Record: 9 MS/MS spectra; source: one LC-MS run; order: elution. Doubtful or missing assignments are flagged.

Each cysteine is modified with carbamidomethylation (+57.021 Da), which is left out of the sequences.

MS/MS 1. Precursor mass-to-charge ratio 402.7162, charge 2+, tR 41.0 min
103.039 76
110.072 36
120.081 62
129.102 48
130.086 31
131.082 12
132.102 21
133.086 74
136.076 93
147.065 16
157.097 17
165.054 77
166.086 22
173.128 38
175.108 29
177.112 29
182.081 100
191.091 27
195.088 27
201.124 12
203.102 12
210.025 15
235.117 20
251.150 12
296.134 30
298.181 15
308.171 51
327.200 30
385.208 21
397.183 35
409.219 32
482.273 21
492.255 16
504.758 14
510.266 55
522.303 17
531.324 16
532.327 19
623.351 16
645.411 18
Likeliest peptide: TTGHLIY
Reliability: likely, 70%
Measured neutral mass: 803.418 Da
What each peak is:
imm H	110.072
imm Y	136.076
a2	175.108
y1	182.081
b2	203.102
int(TGH)	296.134
int(GHL)	308.171
b4	397.183
int(TGHL)	409.219
a5	482.273
b5-H2O	492.255
b5	510.266
b6	623.351

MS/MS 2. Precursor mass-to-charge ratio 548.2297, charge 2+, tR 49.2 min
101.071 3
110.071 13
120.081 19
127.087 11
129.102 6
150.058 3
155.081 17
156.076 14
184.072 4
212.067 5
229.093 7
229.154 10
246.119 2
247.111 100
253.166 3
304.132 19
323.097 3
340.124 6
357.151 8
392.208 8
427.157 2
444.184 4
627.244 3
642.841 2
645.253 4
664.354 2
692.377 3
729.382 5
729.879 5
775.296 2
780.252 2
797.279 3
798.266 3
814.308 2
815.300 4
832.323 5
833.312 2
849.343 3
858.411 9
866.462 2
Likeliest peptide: not identified
Measured neutral mass: 1094.445 Da

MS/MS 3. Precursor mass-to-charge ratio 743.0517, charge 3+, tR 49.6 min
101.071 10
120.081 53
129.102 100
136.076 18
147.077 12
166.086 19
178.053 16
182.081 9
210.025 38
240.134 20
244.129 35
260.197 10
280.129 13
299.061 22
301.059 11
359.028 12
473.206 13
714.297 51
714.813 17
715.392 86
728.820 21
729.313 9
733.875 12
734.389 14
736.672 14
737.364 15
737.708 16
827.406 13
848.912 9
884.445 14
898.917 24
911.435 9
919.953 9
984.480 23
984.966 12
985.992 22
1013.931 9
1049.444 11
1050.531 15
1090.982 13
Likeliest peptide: KQSAEEQAQARAQAQAAAEKL
Reliability: very likely, 90%
Error: -0.9 ppm | Measured neutral mass: 2226.133 Da
What each peak is:
imm Q	101.071
b2-H2O^2	120.081
b2-NH3	240.134
y2	260.197
p-NH3^3	737.364
b16^2	848.912
b17^2	884.445
b18-NH3^2	911.435
b18^2	919.953
b19^2	984.480
y19^2	985.992

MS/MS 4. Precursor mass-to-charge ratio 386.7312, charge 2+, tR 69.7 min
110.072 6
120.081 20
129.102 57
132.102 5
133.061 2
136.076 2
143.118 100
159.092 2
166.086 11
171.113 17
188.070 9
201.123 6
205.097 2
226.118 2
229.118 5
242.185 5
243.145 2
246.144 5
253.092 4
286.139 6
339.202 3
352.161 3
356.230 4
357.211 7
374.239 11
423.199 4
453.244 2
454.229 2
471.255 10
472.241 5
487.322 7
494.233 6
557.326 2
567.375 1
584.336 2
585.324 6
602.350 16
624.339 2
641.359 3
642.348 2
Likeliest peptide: GLDLKNL
Reliability: very likely, 90%
Error: -1.6 ppm | Measured neutral mass: 771.448 Da
What each peak is:
y1	132.102
a2	143.118
b2	171.113
y2-NH3	229.118
int(LK)	242.185
int(KN)	243.145
y2	246.144
b3	286.139
y3-H2O	356.230
y3-NH3	357.211
y3	374.239
int(DLKN)	471.255
y4	487.322
y5-H2O	584.336
y5-NH3	585.324
y5	602.350
b6-NH3	624.339
b6	641.359

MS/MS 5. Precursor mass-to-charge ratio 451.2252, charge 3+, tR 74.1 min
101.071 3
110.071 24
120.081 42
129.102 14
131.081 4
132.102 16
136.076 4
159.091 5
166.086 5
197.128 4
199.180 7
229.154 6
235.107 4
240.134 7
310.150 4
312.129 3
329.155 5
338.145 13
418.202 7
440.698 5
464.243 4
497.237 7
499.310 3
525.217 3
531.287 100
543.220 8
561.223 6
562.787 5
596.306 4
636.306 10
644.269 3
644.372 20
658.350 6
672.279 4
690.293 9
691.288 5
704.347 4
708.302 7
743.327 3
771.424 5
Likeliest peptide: EKGMDFIGRDAL
Reliability: very likely, 90%
Error: -4.7 ppm | Measured neutral mass: 1350.654 Da
What each peak is:
imm F	120.081
y1	132.102
b2-H2O	240.134
int(GRD)	329.155
y5	531.287
b5-H2O	543.220
y6	644.372
b6-H2O	690.293
b6	708.302

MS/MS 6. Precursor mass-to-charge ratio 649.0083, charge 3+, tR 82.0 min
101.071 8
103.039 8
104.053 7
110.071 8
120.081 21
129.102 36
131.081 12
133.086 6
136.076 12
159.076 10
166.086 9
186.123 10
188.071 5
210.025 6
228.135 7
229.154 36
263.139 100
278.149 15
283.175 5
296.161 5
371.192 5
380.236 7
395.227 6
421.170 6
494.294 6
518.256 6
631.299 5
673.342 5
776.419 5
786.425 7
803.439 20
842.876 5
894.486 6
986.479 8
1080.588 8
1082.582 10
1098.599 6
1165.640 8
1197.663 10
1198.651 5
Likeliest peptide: ASSSGKPGPTVIKVQNMPF
Reliability: very likely, 90%
Error: -5.6 ppm | Measured neutral mass: 1944.003 Da
What each peak is:
imm Q	101.071
imm M	104.053
imm F	120.081
a2	131.081
b2	159.076
y1	166.086
y2	263.139
int(GKP)	283.175
b6	518.256
b12	1082.582

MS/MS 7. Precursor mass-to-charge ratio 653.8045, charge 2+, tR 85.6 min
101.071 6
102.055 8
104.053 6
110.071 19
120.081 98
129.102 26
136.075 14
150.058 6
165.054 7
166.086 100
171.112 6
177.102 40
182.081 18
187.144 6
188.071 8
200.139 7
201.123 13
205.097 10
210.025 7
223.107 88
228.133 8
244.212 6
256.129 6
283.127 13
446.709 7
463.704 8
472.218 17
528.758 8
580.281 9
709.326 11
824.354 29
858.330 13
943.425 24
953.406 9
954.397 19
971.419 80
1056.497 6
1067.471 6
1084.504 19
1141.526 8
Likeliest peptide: INTNHEDFIGF
Reliability: near certain, 98%
Error: -3.5 ppm | Measured neutral mass: 1305.594 Da
What each peak is:
imm E	102.055
imm H	110.071
imm F	120.081
y1	166.086
int(IG)	171.112
a2	200.139
y2-H2O	205.097
y2	223.107
b2	228.133
b5	580.281
b6	709.326
b7	824.354
a8	943.425
b8-H2O	953.406
b8-NH3	954.397
b8	971.419
b9-NH3	1067.471
b9	1084.504
b10	1141.526

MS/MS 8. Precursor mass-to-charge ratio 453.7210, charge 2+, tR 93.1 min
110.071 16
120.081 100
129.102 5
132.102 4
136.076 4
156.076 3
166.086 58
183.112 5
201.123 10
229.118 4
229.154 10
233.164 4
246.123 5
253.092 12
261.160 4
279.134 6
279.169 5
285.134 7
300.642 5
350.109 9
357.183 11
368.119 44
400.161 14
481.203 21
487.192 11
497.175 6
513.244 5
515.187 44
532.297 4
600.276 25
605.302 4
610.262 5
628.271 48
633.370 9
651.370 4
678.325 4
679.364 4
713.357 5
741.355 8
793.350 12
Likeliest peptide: IDDHFLF
Reliability: likely, 80%
Measured neutral mass: 905.427 Da
What each peak is:
imm H	110.071
imm F	120.081
y1	166.086
a2	201.123
b2	229.118
int(DH)	253.092
y2-H2O	261.160
y2	279.169
int(HF)	285.134
int(DDH)	368.119
int(DHF)	400.161
b4	481.203
int(DHFL)	513.244
int(DDHF)	515.187
a5	600.276
b5-H2O	610.262
b5	628.271
y5	678.325
a6	713.357
b6	741.355
y6	793.350

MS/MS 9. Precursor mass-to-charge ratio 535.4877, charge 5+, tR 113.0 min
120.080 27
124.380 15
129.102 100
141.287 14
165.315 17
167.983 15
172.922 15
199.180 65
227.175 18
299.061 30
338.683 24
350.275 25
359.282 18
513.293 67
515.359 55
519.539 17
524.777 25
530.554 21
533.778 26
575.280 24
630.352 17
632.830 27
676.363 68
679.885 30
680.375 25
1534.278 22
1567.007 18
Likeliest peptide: unknown
Measured neutral mass: 2672.402 Da

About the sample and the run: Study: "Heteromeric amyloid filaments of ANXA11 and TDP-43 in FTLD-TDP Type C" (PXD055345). Sample source (organism): Homo sapiens. The sample: material: prefrontal cortex, sarkosyl-insoluble filament extract; clinical group: FTLD-TDP type C; extract: sarkosyl-insoluble, chymotrypsin digest; fraction: 2. Digestion was done with chymotrypsin. Instrument: Q Exactive Plus; fragmentation: HCD.